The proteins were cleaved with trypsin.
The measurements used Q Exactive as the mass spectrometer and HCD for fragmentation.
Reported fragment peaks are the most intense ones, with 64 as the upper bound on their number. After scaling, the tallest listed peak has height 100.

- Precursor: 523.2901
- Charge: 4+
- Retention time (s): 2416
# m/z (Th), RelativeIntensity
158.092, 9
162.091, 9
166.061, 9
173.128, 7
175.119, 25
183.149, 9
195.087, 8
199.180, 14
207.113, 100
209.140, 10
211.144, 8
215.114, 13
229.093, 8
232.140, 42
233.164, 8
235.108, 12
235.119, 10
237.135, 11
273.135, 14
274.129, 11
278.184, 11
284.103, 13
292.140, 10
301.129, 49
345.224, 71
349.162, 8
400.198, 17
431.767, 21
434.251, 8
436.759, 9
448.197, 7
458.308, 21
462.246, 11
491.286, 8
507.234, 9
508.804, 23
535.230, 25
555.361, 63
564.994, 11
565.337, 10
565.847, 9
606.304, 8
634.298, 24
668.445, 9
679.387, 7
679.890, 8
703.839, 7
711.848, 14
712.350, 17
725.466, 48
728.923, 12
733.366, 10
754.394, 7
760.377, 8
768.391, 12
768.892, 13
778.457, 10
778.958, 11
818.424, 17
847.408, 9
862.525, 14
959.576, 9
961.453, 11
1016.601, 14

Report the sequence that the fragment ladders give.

Neutral mass 2089.131 Da (precursor m/z 523.2901, 4+).

y fragments, read from the C-terminus, starting with one water and one proton (19.018):
y1 175.119: +156.101 = R
y2 232.140: +57.021 = G
y3 345.224: +113.084 = L/I
y4 458.308: +113.084 = L/I
y5 555.361: +97.053 = P
y6 668.445: +113.084 = L/I
y7 725.466: +57.021 = G
y8 862.525: +137.059 = H
y9 959.576: +97.051 = P
y10 1016.601: +57.025 = G
What is left from the last y ion to MH+: 1073.54 = a stretch that the mass alone does not identify

b ions in order from the N-terminus, measured from a proton (1.007):
b2 235.108: +234.101 = a gap that may be A + Y, or F + S, or H + P (this step gives no order)
b4 535.230: +300.122 = a gap that may be H + Y, or N + W (this step gives no order)
b5 634.298: +99.068 = V
b6 733.366: +99.068 = V
b7 847.408: +114.042 = N
b8 961.453: +114.045 = N

Joining the ladders at b 961.453 and y 1016.601: 113.09 = L/I

The steps fix [234.101 Da][300.122 Da]VVNNLGPHGLPLLGR, where a mass stands for residues that they leave open. Any L could be I.

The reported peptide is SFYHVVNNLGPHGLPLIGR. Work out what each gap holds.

- SF: calculated 234.100, observed 234.101
- YH: calculated 300.122, observed 300.122
Calculated mass 2089.122 Da; observed 2089.131 Da.

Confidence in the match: 0.99
Peak labels:
158.092 y1-NH3+
175.119 y1+
183.149 LP-CO internal
195.087 HG internal
207.113 a2+
209.140 HV-CO internal
211.144 LP internal
215.114 y2-NH3+
229.093 NN internal
232.140 y2+
235.108 b2+
235.119 PH internal
237.135 HV internal
273.135 YH-CO internal
278.184 y5++
292.140 GPH internal
301.129 YH internal
345.224 y3+
349.162 GPHG internal
400.198 YHV internal
431.767 y8++
448.197 FYH internal
458.308 y4+
507.234 a4+
508.804 y10++
535.230 b4+
555.361 y5+
564.994 y16+++
606.304 a5+
634.298 b5+
668.445 y6+
679.387 y13++
679.890 y13++ M+1
711.848 b13++
712.350 b13++ M+1
725.466 y7+
728.923 y14++
733.366 b6+
768.391 b14++
768.892 b14++ M+1
778.457 y15++
778.958 y15++ M+1
847.408 b7+
862.525 y8+
959.576 y9+
961.453 b8+
1016.601 y10+